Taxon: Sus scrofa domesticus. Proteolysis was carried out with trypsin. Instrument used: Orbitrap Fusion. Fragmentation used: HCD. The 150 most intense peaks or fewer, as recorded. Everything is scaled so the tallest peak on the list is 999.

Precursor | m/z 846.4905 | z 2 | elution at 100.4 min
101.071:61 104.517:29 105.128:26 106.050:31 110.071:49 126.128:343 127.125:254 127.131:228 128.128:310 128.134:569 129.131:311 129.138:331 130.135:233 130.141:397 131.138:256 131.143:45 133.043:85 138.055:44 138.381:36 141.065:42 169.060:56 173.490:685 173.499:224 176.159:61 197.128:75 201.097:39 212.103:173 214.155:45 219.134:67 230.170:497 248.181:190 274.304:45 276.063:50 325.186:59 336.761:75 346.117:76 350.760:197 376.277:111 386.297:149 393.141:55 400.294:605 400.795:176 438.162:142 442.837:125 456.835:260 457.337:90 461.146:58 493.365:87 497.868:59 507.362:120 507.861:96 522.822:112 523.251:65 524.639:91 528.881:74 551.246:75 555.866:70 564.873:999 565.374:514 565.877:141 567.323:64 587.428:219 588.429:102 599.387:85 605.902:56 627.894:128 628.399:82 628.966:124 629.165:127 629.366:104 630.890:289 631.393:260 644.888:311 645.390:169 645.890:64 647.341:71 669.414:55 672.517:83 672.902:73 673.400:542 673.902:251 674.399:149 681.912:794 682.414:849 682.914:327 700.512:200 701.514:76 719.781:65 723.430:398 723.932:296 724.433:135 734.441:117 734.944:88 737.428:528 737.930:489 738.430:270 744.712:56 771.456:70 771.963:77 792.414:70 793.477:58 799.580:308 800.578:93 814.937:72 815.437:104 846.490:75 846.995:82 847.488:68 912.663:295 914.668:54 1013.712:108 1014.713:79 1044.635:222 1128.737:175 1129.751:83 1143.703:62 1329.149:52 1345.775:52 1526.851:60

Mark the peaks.
y1 +S = 106.050 | y2 +L = 219.134 | b1 +[+229.1629]-K[+229.1629] = 587.428 | b2 +I = 700.512 | b3 +V = 799.580 | b4 +I = 912.663 | b5 +T = 1013.712 | b5^2 = 507.362 | b6 +D = 1128.737 | b6^2 = 564.873 | b7^2 +C[+57.0215] = 644.888 | b8^2 +G = 673.400 | b9^2 +Q = 737.428 | b6-H2O^2 = 555.866 | a2 = 672.517 | p^2 = 846.490 | int C[+57.0215]GQ = 346.117 | int DC[+57.0215]GQ = 461.146 | imm. Q = 101.071 | imm. C(cam) = 133.043 | tag ion = 230.170 | tag reporter = 126.128 | tag reporter = 127.125 | tag reporter = 127.131 | tag reporter = 128.128 | tag reporter = 128.134 | tag reporter = 129.131 | tag reporter = 129.138 | tag reporter = 130.135 | tag reporter = 130.141 | tag reporter = 131.138 | tag reporter = 131.143 | b5^2 iso1 = 507.861 | b6^2 iso1 = 565.374 | b6^2 iso2 = 565.877 | b1 iso1 = 588.429 | b7^2 iso1 = 645.390 | b7^2 iso2 = 645.890 | b8^2 iso1 = 673.902 | b8^2 iso2 = 674.399 | b2 iso1 = 701.514 | b9^2 iso1 = 737.930 | b9^2 iso2 = 738.430 | b3 iso1 = 800.578 | p^2 iso1 = 846.995 | b5 iso1 = 1014.713

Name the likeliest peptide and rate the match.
{"[+229.1629]-K[+229.1629]IVITDC[+57.0215]GQLS": "99%"}

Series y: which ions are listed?
y1 and y2.

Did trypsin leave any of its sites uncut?
Missed after K1; count 1.

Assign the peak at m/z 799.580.
Identity of m/z 799.580: b3 - the first 3 residues (KIV), charge 1+.

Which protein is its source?
Peptidyl-prolyl cis-trans isomerase (PPIF, F1S2E3), residues 227 to 237.